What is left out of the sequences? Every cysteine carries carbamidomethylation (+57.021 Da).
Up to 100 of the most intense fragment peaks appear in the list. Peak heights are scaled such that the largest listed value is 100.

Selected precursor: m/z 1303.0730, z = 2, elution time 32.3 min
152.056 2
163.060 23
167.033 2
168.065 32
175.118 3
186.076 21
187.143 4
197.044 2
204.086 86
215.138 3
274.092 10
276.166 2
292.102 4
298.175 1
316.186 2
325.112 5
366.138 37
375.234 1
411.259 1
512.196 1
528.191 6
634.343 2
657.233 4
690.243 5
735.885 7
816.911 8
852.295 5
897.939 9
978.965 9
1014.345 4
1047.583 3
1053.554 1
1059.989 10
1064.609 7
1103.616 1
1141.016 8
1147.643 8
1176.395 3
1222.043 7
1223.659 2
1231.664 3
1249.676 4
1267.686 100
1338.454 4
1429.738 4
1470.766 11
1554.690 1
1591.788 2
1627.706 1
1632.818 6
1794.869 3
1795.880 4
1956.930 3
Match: TLTLFNVTR plus an N-glycan near 1541 Da; its composition is open [high, 90%]
Observed mass: 2604.131 Da
Matched peaks:
mz,ion
1267.69,Y1
204.09,ox HexNAc
366.14,ox HexHexNAc
168.07,ox HexNAc-2H2O
186.08,ox HexNAc-H2O
1470.77,Y2
897.94,Y4++
978.97,Y5++
816.91,Y3++
735.89,Y2++
1064.61,Y0
1632.82,Y3
528.19,ox Hex2HexNAc
187.14,a2
1795.88,Y4 isotope
175.12,y1
1956.93,Y5
215.14,b2
1794.87,Y4
634.34,Y1++
276.17,y2
316.19,b3
298.18,b3-H2O
411.26,b4-H2O
375.23,y3

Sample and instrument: Digestion of the proteins employed trypsin. Tandem mass spectra were obtained by HCD.